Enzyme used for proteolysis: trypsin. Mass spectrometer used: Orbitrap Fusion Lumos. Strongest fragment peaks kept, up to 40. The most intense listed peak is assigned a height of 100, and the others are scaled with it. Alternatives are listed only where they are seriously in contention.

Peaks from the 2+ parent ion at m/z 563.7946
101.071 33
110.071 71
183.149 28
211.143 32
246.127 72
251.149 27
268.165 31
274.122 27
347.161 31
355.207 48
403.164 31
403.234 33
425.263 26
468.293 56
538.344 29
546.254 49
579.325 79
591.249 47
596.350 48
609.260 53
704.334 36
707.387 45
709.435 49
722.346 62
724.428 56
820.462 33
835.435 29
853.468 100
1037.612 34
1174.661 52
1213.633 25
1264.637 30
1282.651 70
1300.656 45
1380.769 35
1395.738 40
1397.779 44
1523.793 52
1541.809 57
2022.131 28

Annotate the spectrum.
  110.07 imm. H
  246.13 a2+
  274.12 b2+
  403.16 b3+
  425.26 y3+
  538.34 y4+
  724.43 y5+
  853.47 y6+

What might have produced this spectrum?
* C[+57.0215]LEWLIHR [confident, 98%]

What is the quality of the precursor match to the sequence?
Calculated m/z 563.7949 implies an error of -0.6 ppm.

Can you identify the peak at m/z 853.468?
m/z 853.468 is assigned as y6+, that is, the last 6 residues (EWLIHR), charge 1+.

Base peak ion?
At m/z 853.468 the ion is y6+, which denotes the last 6 residues (EWLIHR), charge 1+.

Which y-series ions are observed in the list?
y3, y4, y5 and y6.